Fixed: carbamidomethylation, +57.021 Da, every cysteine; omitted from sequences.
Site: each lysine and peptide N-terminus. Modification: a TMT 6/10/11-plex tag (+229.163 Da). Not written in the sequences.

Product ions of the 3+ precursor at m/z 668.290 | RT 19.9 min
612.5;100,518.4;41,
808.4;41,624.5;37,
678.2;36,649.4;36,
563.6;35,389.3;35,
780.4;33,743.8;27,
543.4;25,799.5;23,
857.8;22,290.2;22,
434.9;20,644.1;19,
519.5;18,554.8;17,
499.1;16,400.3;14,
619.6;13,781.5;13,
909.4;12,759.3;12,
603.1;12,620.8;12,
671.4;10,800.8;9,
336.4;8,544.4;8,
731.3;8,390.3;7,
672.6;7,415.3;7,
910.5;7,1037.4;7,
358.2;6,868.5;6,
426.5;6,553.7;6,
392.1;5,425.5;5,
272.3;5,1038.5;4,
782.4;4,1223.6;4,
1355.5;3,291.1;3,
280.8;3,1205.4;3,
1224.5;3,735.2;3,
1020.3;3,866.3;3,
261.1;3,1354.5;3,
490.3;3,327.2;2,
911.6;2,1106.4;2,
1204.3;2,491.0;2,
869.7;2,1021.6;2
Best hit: GAGQQQS[Phospho]QEMMEVDR
Match confidence: almost certain
Also possible: nothing close
Modifications: phosphorylation on S7; Theoretical neutral mass: 2001.8488 Da; Share of listed intensity explained: 69%; Cleavages seen: 12 of 14; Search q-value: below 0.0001; Species: Homo sapiens; Measured neutral mass: 2001.848 Da
Fragment assignments: {"290.2": "y2+ +DR", "389.3": "y3+ +V", "518.4": "y4+ +E", "649.4": "y5+ +M", "780.4": "y6+ +M", "909.4": "y7+ +E", "1037.4": "y8+ +Q", "603.1": "y9++ +S[Phospho]", "358.2": "b2+ +GA", "415.3": "b3+ +G", "543.4": "b4+ +Q", "671.4": "b5+ +Q", "336.4": "b5++", "799.5": "b6+ +Q", "400.3": "b6++", "1223.6": "b9+ +S[Phospho]QE", "612.5": "b9++", "678.2": "b10++ +M", "743.8": "b11++ +M", "857.8": "b13++ +EV", "868.5": "b7-H3PO4+", "434.9": "b7-H3PO4++", "499.1": "b8-H3PO4++", "563.6": "b9-H3PO4++", "759.3": "b12-H3PO4++", "390.3": "y3+ isotope", "544.4": "b4+ isotope", "869.7": "b7-H3PO4+ isotope", "910.5": "y7+ isotope", "1038.5": "y8+ isotope", "1224.5": "b9+ isotope"}

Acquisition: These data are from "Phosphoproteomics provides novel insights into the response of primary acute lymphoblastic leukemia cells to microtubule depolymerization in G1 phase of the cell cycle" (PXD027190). Sample: Homo sapiens. RIPA lysis, FASP trypsin/LysC digestion, TMT10-plex labelling, TiO2 and Fe-NTA phosphopeptide enrichment, basic pH RP fractionation into 18 super-fractions, nanoLC C18, Orbitrap Fusion Lumos SPS-MS3. The sample: strain: ALL-5 primary acute lymphoblastic leukemia cells; material: cells (G1 phase, elutriated); health: acute lymphoblastic leukemia; medium: Iscove's Modified Dulbecco's Medium with supplements; extract: phosphopeptide enriched (TiO2 and Fe-NTA). The protein sample was treated with trypsin for digestion. Run on Orbitrap Fusion Lumos. Fragment masses are of low resolution, good to about 0.5 m/z.